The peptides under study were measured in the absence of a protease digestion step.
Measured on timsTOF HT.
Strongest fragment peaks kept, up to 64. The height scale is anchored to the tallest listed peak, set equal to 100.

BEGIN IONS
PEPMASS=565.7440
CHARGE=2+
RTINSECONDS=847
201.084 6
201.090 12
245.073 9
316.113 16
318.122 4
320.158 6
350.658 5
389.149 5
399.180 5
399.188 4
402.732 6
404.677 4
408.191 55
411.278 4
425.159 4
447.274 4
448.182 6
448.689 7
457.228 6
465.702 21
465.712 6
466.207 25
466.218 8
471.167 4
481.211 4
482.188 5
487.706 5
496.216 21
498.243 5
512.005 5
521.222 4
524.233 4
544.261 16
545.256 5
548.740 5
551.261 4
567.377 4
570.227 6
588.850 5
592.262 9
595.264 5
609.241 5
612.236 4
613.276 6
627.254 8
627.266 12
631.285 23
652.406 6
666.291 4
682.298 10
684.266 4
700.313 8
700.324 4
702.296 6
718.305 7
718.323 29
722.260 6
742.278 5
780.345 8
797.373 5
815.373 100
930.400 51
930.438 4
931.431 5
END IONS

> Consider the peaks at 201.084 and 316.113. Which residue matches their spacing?
Observed 115.029, residue mass 115.027, matched to aspartate (D).

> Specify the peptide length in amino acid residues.
Residue count: 11.

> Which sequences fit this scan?
AEDPSSSHMGI
Probability: 99%
Competing matches: nothing close

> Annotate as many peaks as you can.
b2 at 201.084, b3 at 316.113, y3 at 320.158, y7-H2O^2+ at 350.658, y8-H2O^2+ at 399.188, y8^2+ at 408.191, y4 at 457.228, y9^2+ at 465.702, b5-H2O at 482.188, PSSSH internal at 496.216, y10-H2O^2+ at 521.222, y5 at 544.261, y6-H2O at 613.276, PSSSHM internal at 627.254, y6 at 631.285, y7-H2O at 700.313, y7 at 718.323, y8-H2O at 797.373, y8 at 815.373, y9 at 930.400

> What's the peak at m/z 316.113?
m/z 316.113 is identified as b3, representing the first 3 residues (AED), charge 1+.